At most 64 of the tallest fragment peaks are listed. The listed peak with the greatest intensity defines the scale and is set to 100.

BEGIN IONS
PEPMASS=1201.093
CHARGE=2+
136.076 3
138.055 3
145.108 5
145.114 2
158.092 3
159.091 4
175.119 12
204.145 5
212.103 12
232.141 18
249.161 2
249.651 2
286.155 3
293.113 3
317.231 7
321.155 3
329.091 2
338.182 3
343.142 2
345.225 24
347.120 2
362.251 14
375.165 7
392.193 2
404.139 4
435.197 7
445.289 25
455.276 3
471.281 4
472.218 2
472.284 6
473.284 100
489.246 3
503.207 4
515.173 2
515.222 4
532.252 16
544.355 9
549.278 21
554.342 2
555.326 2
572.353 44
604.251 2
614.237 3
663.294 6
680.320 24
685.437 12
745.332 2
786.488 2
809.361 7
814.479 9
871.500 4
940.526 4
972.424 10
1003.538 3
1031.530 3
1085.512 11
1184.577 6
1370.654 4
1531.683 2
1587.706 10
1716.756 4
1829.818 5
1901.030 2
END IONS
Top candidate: (itraq4)-SLQVLEGC(cam)WVLYEMPNYR 0.99
Elemental formula: C106[13C]3H165N26[15N]O30S2; Theoretical neutral mass: 2400.1728 Da; Explained intensity: 87%; Observed mass: 2400.171 Da; Residues whose order the peaks leave open: P15-N16
Ion assignments: 175.119 (y1 +R), 338.182 (y2 +Y), 549.278 (y4 +PN), 680.320 (y5 +M), 809.361 (y6 +E), 972.424 (y7 +Y), 1085.512 (y8 +L), 1184.577 (y9 +V), 1370.654 (y10 +W), 1587.706 (y12 +GC(cam)), 1716.756 (y13 +E), 232.141 (b1 +(itraq4)-S), 345.225 (b2 +L), 473.284 (b3 +Q), 572.353 (b4 +V), 685.437 (b5 +L), 814.479 (b6 +E), 871.500 (b7 +G), 1031.530 (b8 +C(cam)), 158.092 (y1-NH3), 321.155 (y2-NH3), 435.197 (y3-NH3), 532.252 (y4-NH3), 663.294 (y5-NH3), 455.276 (b3-H2O), 554.342 (b4-H2O), 555.326 (b4-NH3), 204.145 (a1), 317.231 (a2), 445.289 (a3), 544.355 (a4), 786.488 (a6), 1003.538 (a8), 212.103 (int(PN)), 286.155 (int(WV)), 293.113 (int(YE)), 343.142 (int(MPN)), 347.120 (int(C(cam)W)), 375.165 (int(PNY)), 404.139 (int(GC(cam)W)), 503.207 (int(GC(cam)WV)), 136.076 (Imm-Y), 159.091 (Imm-W), 145.108 (cleaved tag)

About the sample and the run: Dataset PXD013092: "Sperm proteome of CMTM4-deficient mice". Organism(s): Mus musculus. Sample details: material: sperm; itraq mix: Cmtm4 knockout and wild type. The proteins were cleaved with trypsin. Acquisition was done on Q Exactive.